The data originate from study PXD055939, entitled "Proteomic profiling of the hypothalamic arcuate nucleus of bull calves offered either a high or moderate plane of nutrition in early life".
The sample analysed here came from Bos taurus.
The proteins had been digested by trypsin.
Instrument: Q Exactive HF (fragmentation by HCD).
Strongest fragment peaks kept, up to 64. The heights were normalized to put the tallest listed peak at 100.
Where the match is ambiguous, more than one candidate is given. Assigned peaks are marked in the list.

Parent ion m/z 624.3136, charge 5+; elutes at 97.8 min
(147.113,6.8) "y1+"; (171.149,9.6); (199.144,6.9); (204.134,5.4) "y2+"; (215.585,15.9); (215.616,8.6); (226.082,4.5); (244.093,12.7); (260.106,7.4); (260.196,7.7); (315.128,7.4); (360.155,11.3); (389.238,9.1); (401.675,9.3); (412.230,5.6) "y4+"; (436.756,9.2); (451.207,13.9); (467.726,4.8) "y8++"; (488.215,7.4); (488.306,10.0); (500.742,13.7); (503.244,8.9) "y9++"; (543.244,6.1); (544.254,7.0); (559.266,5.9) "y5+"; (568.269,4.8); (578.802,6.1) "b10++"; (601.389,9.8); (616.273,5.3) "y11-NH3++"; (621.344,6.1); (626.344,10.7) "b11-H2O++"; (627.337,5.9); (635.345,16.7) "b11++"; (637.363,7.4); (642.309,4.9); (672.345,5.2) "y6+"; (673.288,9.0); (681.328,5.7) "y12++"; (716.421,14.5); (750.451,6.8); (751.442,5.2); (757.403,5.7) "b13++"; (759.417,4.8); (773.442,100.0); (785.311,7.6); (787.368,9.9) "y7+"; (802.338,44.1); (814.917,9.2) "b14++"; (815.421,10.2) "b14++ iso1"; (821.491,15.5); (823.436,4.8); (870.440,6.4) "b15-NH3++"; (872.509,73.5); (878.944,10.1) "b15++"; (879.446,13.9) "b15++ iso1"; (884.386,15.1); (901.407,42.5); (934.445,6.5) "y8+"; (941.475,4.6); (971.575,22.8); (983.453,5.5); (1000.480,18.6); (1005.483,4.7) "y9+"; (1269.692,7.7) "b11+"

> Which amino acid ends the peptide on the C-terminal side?
Lysine, written K.

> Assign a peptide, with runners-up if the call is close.
  IKVDEFVTHSLPFDQINEAFDLM[Oxidation]HAGK, 99%
Probable co-eluting peptide: MQVNAEEVVVGDLVEIK, 3+, precursor 624.66. Ions: b2+ 260.106, y2+ 260.196, y3+ 389.238, y4+ 488.306, b5+ 544.254, y5+ 601.389, y6+ 716.421, y7+ 773.442, b7+ 802.338, y8+ 872.509, b8+ 901.407, y9+ 971.575, b9+ 1000.480